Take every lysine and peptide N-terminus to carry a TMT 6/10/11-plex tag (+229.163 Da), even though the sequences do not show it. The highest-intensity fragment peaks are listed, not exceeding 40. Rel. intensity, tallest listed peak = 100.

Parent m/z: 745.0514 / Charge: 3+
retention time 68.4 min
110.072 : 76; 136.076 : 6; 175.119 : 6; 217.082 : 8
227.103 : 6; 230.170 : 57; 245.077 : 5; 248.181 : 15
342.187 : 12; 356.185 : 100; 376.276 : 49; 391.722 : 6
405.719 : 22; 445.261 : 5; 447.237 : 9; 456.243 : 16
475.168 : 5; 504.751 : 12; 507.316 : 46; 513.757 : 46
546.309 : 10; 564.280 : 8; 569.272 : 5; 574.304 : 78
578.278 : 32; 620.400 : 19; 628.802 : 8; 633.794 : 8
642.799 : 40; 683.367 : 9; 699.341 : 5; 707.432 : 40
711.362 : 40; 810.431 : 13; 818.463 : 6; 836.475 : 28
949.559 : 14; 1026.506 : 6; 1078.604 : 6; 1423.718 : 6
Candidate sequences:
1. ASGEHVTDEELESLMK | 99%
Elemental formula: C89[13C]8H159N21[15N]2O34S
Precursor mass error: -1.2 ppm
Intensity explained: 93%
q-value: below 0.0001
Precursor neutral mass: 2232.132 Da
Labelled peaks: 356.185 [b5^2], 574.304 [b4], 110.072 [immonium H], 230.170 [tag ion], 376.276 [y1], 513.757 [b8^2], 507.316 [y2], 642.799 [b10^2], 707.432 [y4], 711.362 [b5], 578.278 [b9^2], 836.475 [y5], 405.719 [b6^2], 620.400 [y3], 456.243 [b7^2], 949.559 [y6], 810.431 [b6], 504.751 [b8-18^2], 546.309 [a4], 683.367 [a5], 447.237 [b7-18^2], 633.794 [b10-18^2], 217.082 [TD internal], 1423.718 [y10], 1078.604 [y7], 818.463 [y5-18], 1026.506 [b8], 445.261 [b3], 475.168 [TDEE internal], 245.077 [DE internal], 569.272 [b9-18^2], 699.341 [b11^2]

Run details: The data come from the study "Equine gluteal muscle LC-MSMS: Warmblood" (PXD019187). Sample: Equus caballus. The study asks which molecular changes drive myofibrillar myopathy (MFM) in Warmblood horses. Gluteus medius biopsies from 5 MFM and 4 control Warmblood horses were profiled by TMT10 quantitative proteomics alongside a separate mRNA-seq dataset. Conditions of this sample: strain: Warmblood; material: gluteus medius muscle; mixed groups: myofibrillar myopathy and control horses in one TMT10 set; extract: RIPA buffer protein extract, tryptic peptides. Proteolysis: trypsin. Analysis was carried out on Q Exactive HF.